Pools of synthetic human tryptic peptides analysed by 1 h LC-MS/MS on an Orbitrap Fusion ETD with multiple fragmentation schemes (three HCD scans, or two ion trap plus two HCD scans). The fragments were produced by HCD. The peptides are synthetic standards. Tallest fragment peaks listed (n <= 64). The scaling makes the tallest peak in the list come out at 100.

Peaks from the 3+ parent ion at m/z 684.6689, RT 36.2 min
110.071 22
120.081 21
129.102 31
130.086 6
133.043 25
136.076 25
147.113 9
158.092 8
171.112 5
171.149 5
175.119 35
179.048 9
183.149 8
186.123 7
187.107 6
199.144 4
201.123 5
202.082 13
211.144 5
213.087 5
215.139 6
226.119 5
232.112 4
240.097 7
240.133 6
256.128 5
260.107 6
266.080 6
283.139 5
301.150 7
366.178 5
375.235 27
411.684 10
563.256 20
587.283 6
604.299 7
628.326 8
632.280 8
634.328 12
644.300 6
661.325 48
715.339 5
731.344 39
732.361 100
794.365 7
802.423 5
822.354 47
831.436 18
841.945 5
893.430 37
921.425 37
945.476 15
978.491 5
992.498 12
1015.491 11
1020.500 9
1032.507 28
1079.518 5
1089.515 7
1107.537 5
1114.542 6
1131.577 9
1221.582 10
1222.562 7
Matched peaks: 175.119 [y1] | 375.235 [y3] | 604.299 [y5] | 661.325 [y6] | 732.361 [y7] | 831.436 [y8] | 945.476 [y9] | 1032.507 [y10] | 1131.577 [y11] | 563.256 [b5] | 822.354 [b7] | 411.684 [b7^2] | 921.425 [b8] | 1020.500 [b9] | 1107.537 [b10] | 1221.582 [b11] | 158.092 [y1-NH3] | 587.283 [y5-NH3] | 644.300 [y6-NH3] | 715.339 [y7-NH3] | 1015.491 [y10-NH3] | 1114.542 [y11-NH3] | 1089.515 [b10-H2O] | 794.365 [a7] | 893.430 [a8] | 992.498 [a9] | 171.112 [int(VA)] | 171.149 [int(VV-CO)] | 187.107 [int(VS)] | 199.144 [int(VV)] | 201.123 [int(SL)] | 202.082 [int(SN)] | 232.112 [int(VC(+57.02)-CO)] | 260.107 [int(VC(+57.02))] | 283.139 [int(VSN-H2O)] | 301.150 [int(VSN)] | 133.043 [immonium C(cam)] | 136.076 [immonium Y]
Peptide: DRGAYVC(+57.02)VVSNVAGNDSLR - near certain
Precursor error: -0.3 ppm | Share of listed intensity explained: 71% | Cleavages seen: 11 of 18 | Precursor neutral mass: 2050.985 Da | Order not fixed by the main ion series: D1-Y5, V6-C7, N15-D16, S17-L18